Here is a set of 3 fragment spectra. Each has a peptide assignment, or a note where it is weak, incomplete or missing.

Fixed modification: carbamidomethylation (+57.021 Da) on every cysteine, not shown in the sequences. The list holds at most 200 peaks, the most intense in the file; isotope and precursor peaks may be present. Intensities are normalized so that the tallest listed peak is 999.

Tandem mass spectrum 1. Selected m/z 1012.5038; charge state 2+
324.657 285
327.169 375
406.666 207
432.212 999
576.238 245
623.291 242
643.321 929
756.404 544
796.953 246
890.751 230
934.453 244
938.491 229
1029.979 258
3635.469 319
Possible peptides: {"TPAGIVFM[Oxidation]GM[Oxidation]RNITAEQR": 0.60}
Observed mass: 2022.993 Da
Marked peaks: {"327.169": "b4", "432.212": "y3"}

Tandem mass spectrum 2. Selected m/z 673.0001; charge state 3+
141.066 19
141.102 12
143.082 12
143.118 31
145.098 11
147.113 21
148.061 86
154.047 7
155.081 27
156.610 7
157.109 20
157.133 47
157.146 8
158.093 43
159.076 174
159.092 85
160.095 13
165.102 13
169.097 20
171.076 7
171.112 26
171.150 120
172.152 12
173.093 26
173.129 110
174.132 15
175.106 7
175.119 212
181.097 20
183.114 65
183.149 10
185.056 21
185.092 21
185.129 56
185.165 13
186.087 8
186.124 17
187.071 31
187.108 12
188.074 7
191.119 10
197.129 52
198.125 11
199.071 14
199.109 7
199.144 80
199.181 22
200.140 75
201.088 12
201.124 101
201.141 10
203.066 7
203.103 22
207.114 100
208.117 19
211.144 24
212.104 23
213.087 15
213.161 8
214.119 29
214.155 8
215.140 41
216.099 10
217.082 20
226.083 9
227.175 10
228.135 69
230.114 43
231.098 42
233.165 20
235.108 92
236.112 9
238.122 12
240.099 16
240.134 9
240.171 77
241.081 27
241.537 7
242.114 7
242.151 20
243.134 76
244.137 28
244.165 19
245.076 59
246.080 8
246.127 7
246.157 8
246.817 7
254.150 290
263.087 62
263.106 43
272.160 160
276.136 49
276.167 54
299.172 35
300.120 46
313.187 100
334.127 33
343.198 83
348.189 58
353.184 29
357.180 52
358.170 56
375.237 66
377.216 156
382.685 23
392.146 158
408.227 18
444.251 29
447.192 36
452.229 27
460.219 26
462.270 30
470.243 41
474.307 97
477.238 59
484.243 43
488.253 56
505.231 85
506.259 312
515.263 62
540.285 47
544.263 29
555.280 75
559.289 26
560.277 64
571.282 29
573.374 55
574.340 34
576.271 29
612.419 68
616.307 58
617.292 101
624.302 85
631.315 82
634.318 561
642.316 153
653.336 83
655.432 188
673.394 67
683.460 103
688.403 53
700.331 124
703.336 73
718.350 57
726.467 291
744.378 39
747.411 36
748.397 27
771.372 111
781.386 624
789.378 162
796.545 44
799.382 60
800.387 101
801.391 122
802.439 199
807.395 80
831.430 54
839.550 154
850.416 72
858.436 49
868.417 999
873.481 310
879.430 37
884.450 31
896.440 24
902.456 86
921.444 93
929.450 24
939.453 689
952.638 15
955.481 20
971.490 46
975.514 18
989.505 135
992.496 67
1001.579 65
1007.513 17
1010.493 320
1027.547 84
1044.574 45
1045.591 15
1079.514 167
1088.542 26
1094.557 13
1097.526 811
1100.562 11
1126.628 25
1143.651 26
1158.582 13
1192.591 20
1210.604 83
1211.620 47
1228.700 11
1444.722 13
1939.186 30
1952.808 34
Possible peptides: {"ASLATESFISAASFQETTR": 0.99}
Protein match: DNA-directed RNA polymerase subunit beta' (rpoC, A0A7H8UAG5)
Observed mass: 2015.978 Da
Marked peaks: {"141.066": "b2-H2O", "143.082": "int. AA", "145.098": "int. AT-CO", "155.081": "int. AT-H2O", "157.109": "y1-H2O", "157.133": "int. LA-CO", "158.093": "y1-NH3", "159.076": "b2", "173.093": "int. AT", "173.129": "int. SL-CO", "174.132": "int. SL-CO M+1", "175.119": "y1", "183.114": "int. SL-H2O", "185.092": "int. TT-H2O", "185.129": "int. LA", "199.071": "int. ES-H2O", "201.124": "int. SL", "203.103": "int. TT", "207.114": "int. SF-CO", "208.117": "int. SF-CO M+1", "212.104": "int. SAA-H2O", "213.087": "int. TE-H2O", "217.082": "int. ES", "230.114": "int. SAA", "231.098": "int. TE", "235.108": "int. SF", "236.112": "int. SF M+1", "244.165": "a3", "254.150": "b3-H2O", "272.160": "b3", "276.136": "int. FQ", "276.167": "y2", "343.198": "b4", "377.216": "y3", "382.685": "y6-NH3++", "444.251": "b5", "477.238": "int. ESFI", "506.259": "y4", "555.280": "b6-H2O", "616.307": "y5-H2O", "617.292": "y5-NH3", "634.318": "y5", "642.316": "b7-H2O", "781.386": "y6", "789.378": "b8-H2O", "807.395": "b8", "850.416": "y7-H2O", "868.417": "y7", "902.456": "b9-H2O", "921.444": "y8-H2O", "939.453": "y8", "989.505": "b10-H2O", "1007.513": "b10", "1010.493": "y9", "1079.514": "y10-H2O", "1097.526": "y10", "1192.591": "y11-H2O", "1210.604": "y11", "1444.722": "y13"}

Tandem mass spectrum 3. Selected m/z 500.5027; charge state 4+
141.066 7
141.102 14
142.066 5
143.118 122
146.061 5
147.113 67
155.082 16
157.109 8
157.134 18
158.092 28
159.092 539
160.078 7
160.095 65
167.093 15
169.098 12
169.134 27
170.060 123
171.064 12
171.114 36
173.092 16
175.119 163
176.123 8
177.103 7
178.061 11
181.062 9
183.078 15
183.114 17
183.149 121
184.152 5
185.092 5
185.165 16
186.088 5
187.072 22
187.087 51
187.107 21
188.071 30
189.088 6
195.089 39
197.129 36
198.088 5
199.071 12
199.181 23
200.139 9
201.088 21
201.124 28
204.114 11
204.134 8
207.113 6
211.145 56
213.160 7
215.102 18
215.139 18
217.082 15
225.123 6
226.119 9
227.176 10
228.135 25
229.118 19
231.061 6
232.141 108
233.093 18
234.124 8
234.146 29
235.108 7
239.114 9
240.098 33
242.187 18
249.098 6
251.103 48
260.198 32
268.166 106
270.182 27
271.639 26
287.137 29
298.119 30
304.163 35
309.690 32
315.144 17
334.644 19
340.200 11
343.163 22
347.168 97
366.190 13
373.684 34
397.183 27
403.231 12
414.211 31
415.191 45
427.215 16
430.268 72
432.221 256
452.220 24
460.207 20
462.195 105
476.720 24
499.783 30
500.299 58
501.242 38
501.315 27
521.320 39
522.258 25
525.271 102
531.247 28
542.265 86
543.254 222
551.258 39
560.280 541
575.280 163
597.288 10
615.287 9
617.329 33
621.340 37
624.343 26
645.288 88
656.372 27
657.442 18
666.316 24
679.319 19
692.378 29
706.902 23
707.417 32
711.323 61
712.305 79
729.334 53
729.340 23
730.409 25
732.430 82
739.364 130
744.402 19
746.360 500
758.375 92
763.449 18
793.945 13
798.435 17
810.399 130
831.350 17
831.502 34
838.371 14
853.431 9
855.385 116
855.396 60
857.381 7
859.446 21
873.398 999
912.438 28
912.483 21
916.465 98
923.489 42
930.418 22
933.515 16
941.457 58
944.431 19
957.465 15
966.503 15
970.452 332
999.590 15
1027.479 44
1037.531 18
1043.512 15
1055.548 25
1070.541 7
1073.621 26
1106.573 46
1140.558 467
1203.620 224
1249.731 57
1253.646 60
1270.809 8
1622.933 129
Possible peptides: {"GHQHANLDPLGLWQQER": 0.99}
Protein match: 2-oxoglutarate dehydrogenase E1 component (sucA, A0ABD0BRS9)
Observed mass: 1997.982 Da
Marked peaks: {"143.118": "int. LG-CO", "157.109": "y1-H2O", "158.092": "y1-NH3", "159.092": "imm. W", "160.095": "imm. W M+1", "167.093": "a2", "171.114": "int. LG", "175.119": "y1", "176.123": "y1 M+1", "183.149": "int. PL-CO", "184.152": "int. PL-CO M+1", "186.088": "int. AN", "195.089": "b2", "200.139": "int. NL-CO", "201.124": "int. LD-CO", "211.145": "int. PL", "228.135": "int. NL", "229.118": "int. LD", "268.166": "int. PLG", "271.639": "y4-H2O++", "287.137": "y2-NH3", "304.163": "y2", "315.144": "int. WQ", "343.163": "int. NLD", "373.684": "y5++", "414.211": "y3-H2O", "415.191": "y3-NH3", "432.221": "y3", "460.207": "b4", "476.720": "b9-H2O++", "531.247": "b5", "543.254": "y4-NH3", "560.280": "y4", "645.288": "b6", "729.334": "y5-NH3", "746.360": "y5", "758.375": "b7", "855.385": "b8-H2O", "859.446": "y6", "873.398": "b8", "916.465": "y7", "970.452": "b9", "1140.558": "b11", "1253.646": "b12"}

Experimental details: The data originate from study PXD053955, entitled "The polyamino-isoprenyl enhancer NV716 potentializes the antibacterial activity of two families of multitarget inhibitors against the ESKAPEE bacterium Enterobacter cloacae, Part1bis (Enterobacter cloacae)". The sample analysed here came from Enterobacter cloacae. Cleaved with trypsin. Analysis was carried out on Q Exactive Plus. Where isotope peaks gave a fragment's charge, it was converted to its singly charged m/z.